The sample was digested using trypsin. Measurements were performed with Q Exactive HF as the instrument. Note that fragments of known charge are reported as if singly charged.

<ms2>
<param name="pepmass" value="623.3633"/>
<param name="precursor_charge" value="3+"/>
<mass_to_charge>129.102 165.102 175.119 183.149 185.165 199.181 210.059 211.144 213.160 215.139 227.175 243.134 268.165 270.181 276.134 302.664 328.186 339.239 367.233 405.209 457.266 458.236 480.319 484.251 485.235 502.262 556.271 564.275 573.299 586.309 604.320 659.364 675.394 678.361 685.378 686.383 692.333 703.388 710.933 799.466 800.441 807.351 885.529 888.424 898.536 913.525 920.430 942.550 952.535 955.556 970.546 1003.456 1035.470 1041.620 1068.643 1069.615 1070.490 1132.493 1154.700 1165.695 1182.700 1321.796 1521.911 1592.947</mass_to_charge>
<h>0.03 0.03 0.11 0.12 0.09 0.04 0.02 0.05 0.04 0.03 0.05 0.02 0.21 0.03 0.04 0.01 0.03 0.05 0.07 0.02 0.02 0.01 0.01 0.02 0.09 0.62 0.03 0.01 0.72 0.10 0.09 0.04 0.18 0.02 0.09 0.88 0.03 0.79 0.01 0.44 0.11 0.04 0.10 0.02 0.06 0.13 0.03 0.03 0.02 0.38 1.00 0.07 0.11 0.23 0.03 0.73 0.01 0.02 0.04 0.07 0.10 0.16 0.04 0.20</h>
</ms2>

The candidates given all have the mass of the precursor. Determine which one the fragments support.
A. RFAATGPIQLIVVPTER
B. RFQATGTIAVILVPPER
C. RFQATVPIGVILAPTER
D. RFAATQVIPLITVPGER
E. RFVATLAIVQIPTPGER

C fits best. Compare the matched b and y ions: 6 for A, 3 for B, 19 for C, 3 for D and 2 for E.

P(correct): 0.99
Interpreted peaks: 970.55 is b9, 686.38 is y6, 703.39 is b6, 1069.62 is b10, 573.30 is y5, 502.26 is y4, 799.47 is y7, 955.56 is y9, 1041.62 is a10, 268.17 is int. PIG, 675.39 is b13-NH3^2+, 913.53 is b8, 183.15 is int. PI-CO, 175.12 is y1, 800.44 is b7, 1182.70 is b11, 586.31 is b5-H2O, 885.53 is a8, 604.32 is b5, 685.38 is b6-H2O, 485.24 is y4-NH3, 185.17 is int. VI-CO, 1165.70 is y11, 367.23 is int. VPIG, 898.54 is y8, 211.14 is int. PI, 227.18 is int. IL, 199.18 is int. IL-CO, 1154.70 is a11, 276.13 is int. FQ, 213.16 is int. VI, 1068.64 is y10, 942.55 is a9, 270.18 is int. IGV, 556.27 is y5-NH3, 457.27 is b8^2+, 405.21 is y3, 952.54 is b9-H2O, 243.13 is b4-H2O^2+, 484.25 is y4-H2O, 480.32 is int. PIGVI, 302.66 is b5^2+